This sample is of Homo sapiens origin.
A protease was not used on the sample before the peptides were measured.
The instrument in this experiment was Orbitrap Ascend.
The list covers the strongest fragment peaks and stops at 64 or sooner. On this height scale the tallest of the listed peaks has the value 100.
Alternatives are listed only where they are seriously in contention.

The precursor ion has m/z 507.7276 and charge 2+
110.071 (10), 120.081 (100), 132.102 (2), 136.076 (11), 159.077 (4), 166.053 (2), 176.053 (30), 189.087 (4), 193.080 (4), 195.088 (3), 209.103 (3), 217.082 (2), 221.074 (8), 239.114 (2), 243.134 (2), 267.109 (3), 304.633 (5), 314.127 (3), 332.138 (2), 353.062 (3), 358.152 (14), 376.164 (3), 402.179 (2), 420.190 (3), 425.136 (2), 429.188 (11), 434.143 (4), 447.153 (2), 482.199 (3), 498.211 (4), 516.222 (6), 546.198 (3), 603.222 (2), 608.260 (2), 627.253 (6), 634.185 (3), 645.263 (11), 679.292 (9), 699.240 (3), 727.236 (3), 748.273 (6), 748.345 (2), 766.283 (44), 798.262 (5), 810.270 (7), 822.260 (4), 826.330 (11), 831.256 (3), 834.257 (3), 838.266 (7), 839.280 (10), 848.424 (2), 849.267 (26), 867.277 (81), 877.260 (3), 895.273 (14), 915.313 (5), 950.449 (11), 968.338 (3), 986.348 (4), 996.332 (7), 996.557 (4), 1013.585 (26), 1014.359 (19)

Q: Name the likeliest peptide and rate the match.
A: HEFGHAM[Oxidation]GL
Assignment confidence: 0.98

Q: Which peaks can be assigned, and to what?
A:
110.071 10 imm H
120.081 100 imm F
132.102 2 y1
136.076 11 unassigned
159.077 4 unassigned
166.053 2 unassigned
176.053 30 unassigned
189.087 4 unassigned
193.080 4 unassigned
195.088 3 unassigned
209.103 3 unassigned
217.082 2 unassigned
221.074 8 unassigned
239.114 2 a2
243.134 2 unassigned
267.109 3 b2
304.633 5 b5++
314.127 3 unassigned
332.138 2 unassigned
353.062 3 unassigned
358.152 14 unassigned
376.164 3 unassigned
402.179 2 unassigned
420.190 3 unassigned
425.136 2 unassigned
429.188 11 unassigned
434.143 4 unassigned
447.153 2 unassigned
482.199 3 unassigned
498.211 4 unassigned
516.222 6 unassigned
546.198 3 unassigned
603.222 2 unassigned
608.260 2 b5
627.253 6 unassigned
634.185 3 unassigned
645.263 11 unassigned
679.292 9 b6
699.240 3 unassigned
727.236 3 unassigned
748.273 6 unassigned
748.345 2 y7
766.283 44 unassigned
798.262 5 unassigned
810.270 7 unassigned
822.260 4 unassigned
826.330 11 b7
831.256 3 unassigned
834.257 3 unassigned
838.266 7 unassigned
839.280 10 unassigned
848.424 2 unassigned
849.267 26 unassigned
867.277 81 unassigned
877.260 3 unassigned
895.273 14 unassigned
915.313 5 unassigned
950.449 11 unassigned
968.338 3 unassigned
986.348 4 unassigned
996.332 7 unassigned
996.557 4 unassigned
1013.585 26 unassigned
1014.359 19 unassigned